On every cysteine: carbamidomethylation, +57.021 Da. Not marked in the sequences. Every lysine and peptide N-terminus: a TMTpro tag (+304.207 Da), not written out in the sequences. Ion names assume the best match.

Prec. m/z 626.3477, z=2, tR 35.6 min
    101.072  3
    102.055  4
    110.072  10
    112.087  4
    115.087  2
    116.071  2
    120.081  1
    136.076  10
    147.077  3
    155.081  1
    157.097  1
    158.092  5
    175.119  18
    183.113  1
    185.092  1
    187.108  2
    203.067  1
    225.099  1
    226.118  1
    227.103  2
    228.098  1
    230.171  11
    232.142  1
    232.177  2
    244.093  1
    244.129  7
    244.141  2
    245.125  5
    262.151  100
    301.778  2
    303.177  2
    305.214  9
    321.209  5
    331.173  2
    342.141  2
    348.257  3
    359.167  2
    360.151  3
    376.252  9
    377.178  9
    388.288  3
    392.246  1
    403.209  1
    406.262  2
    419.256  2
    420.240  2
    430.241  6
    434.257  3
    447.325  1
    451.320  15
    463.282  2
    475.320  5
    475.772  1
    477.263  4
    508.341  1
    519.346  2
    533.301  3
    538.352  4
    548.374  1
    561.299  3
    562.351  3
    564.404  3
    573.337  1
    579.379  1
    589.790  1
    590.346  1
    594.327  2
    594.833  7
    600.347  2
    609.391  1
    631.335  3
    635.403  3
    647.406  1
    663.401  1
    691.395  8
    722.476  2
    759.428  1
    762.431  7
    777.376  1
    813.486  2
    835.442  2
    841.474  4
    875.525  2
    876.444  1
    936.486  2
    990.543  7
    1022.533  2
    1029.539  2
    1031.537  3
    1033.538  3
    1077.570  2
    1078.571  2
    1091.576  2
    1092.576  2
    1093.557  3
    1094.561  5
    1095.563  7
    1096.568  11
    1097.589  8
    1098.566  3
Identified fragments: 175.119 y1, 262.151 y2, 377.178 y3, 561.299 y5, 777.376 y7, 876.444 y8, 376.252 b1, 475.320 b2, 562.351 b3, 691.395 b4, 762.431 b5, 875.525 b6, 990.543 b7, 1077.570 b8, 158.092 y1-NH3, 244.141 y2-H2O, 245.125 y2-NH3, 359.167 y3-H2O, 360.151 y3-NH3, 348.257 a1, 447.325 a2, 663.401 a4, 187.108 internal-VS, 203.067 internal-N[Deamidated]S, 102.055 immonium E, 112.087 immonium R-NH3, 305.214 cleaved tag, 1078.571 b8 iso1
Leading candidate: AVSEALN[Deamidated]SR
How sure: secure, 99%
Other contenders: nothing close
Modifications: deamidation on N7 | Theoretical neutral mass: 1250.6791 Da | Mass error: +1.4 ppm | Matched intensity: 50% | Bond coverage: 8 of 8 | Measured neutral mass: 1250.681 Da | Order not fixed by the main ion series: none

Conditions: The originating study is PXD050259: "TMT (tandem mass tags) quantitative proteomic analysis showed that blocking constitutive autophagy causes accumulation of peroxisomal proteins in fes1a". Sample organism: Arabidopsis thaliana. The sample: material: seedlings; medium: MS solid medium. Cleaved with trypsin. Instrument: Q Exactive HF (fragmentation by HCD).